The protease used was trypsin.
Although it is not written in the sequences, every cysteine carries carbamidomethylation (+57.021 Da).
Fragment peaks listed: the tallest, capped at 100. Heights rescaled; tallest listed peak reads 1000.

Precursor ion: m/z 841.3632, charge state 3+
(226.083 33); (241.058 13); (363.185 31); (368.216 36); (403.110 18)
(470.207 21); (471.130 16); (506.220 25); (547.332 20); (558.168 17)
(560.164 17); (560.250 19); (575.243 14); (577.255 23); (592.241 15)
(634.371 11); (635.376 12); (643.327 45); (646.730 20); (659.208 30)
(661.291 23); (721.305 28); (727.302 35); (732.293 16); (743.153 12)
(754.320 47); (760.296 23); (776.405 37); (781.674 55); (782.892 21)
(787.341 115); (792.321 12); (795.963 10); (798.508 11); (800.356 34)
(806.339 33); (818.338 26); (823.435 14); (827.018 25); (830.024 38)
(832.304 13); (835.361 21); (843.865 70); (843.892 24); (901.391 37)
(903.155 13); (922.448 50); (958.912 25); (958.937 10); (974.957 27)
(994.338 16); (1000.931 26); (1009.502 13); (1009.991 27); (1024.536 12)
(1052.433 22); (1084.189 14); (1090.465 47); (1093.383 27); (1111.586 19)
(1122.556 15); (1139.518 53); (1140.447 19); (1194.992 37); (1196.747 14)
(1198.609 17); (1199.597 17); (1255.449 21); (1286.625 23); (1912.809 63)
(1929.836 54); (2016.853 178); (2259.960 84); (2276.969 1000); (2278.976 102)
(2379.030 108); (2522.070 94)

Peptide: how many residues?
The peptide has 23 residues.

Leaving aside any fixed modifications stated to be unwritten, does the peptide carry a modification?
Yes, record phosphorylation on Y11.

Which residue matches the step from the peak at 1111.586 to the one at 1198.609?
A gap of 87.023 fits serine (S), residue mass 87.032.

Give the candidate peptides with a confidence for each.
GSTPYSQDSAY[Phospho]SSSTTSTSFKPR
Certainty: 0.99

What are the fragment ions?
547.332 y4; 634.371 y5; 368.216 y6 2+; 1024.536 y9; 1111.586 y10; 1198.609 y11; 643.327 y12 2+; 800.356 y14 2+; 843.865 y15 2+; 901.391 y16 2+; 1929.836 y17; 2016.853 y18; 1090.465 y19 2+; 2276.969 y20; 506.220 b5; 721.305 b7; 1912.809 y17-NH3; 2259.960 y20-NH3; 575.243 b6-H2O; 818.338 b8-H2O; 835.361 precursor-H2O 3+; 2522.070 precursor

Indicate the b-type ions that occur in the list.
b5 and b7.

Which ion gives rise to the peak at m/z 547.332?
Assignment for m/z 547.332: y4, i.e. the last 4 residues (FKPR), charge 1+.